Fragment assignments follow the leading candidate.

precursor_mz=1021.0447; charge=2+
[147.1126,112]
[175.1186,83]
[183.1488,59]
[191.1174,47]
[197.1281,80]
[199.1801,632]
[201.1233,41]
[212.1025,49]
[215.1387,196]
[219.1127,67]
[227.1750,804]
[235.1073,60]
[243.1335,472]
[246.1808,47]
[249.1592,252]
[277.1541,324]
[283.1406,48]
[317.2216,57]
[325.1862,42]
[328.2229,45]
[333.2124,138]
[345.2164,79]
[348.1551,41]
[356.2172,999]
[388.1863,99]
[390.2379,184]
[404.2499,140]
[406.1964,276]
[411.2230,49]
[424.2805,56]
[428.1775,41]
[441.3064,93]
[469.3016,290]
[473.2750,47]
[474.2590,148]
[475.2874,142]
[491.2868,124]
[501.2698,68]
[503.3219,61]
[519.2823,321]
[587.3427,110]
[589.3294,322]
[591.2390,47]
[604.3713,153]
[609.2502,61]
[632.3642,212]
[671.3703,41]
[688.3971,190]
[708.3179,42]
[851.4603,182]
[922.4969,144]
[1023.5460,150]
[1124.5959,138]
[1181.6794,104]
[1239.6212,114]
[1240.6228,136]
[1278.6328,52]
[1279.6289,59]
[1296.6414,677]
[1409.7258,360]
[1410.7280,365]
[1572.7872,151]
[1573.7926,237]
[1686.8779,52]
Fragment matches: 147.11 y1, 246.18 y2, 333.21 y3, 404.25 y4, 475.29 y5, 589.33 y6, 688.40 y7, 851.46 y8, 922.50 y9, 1023.55 y10, 1124.60 y11, 1239.62 y12, 1296.64 y13, 1409.73 y14, 1572.79 y15, 227.18 b2, 356.22 b3, 469.30 b4, 632.36 b5, 671.37 y7-NH3, 1278.63 y13-H2O, 199.18 a2, 328.22 a3, 441.31 a4, 604.37 a5, 215.14 LE-CO internal, 235.11 AY internal, 243.13 LE internal, 249.16 LY-CO internal, 277.15 LY internal, 388.19 ELY-H2O internal, 390.24 LYI internal, 406.20 ELY internal, 519.28 LELY internal, 1240.62 y12 isotope, 1279.63 y13-H2O isotope, 1410.73 y14 isotope, 1573.79 y15 isotope
Possible identities:
1. LLELYIGDTTAYVNAASVK (0.99)
Modified residues: none
Mass error: -1.5 ppm
Intensity explained: 85%
Protein: Maltose ABC transporter, periplasmic maltose-binding protein (COPRO5265_0069, B5Y6P4)
Residues: 30-48
Taxon: Coprothermobacter proteolyticus
Residues whose order the peaks leave open: none

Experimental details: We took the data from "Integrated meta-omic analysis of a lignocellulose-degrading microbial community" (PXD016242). Experimental condition: organism: SEM1b microbial consortium (Ruminiclostridium thermocellum, Coprothermobacter proteolyticus, Methanothermobacter thermautotrophicus and others); material: cells from culture; medium: spruce cellulose medium; time: 18 h. Protease for the digest: trypsin. The peptide ions were fragmented by HCD; the mass spectrometer was Q Exactive.